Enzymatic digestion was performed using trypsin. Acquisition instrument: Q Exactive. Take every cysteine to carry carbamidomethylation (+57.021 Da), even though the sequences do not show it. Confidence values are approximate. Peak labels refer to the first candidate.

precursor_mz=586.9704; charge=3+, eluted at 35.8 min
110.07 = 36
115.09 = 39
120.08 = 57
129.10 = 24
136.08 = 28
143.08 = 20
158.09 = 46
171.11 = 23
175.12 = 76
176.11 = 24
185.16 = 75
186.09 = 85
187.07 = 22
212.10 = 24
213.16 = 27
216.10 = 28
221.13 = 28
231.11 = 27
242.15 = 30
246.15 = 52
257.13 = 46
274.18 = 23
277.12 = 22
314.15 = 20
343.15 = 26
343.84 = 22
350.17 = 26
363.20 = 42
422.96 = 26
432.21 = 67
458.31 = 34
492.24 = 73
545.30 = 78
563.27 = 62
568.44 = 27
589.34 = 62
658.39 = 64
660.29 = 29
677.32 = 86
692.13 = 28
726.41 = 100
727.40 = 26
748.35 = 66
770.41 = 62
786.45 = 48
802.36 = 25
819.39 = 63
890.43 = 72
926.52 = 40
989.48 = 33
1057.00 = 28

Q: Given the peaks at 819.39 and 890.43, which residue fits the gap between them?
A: Observed 71.04, residue mass 71.04, matched to alanine (A).

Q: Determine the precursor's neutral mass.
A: Evaluating 3 × (m/z − 1.00728) gives 1757.889 Da.

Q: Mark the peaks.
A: y_1 175.12 | y_3 363.20 | y_4 492.24 | y_5 563.27 | y_6 677.32 | y_7 748.35 | y_8 819.39 | y_9 890.43 | b_2 213.16 | b_7 770.41 | y_1-NH3 158.09 | y_6-NH3 660.29 | y_8-NH3 802.36 | a_2 185.16 | internal VAA 242.15 | internal AAN 257.13

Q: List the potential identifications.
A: LVSQNEVVAAANAESTR (confident, 99%)

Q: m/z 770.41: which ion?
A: The identity of the m/z 770.41 peak is b_7: the first 7 residues (LVSQNEV), charge 1+.

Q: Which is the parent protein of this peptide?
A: Uncharacterized protein Rv2927c (Rv2927c, P9WL15), residues 172 to 188.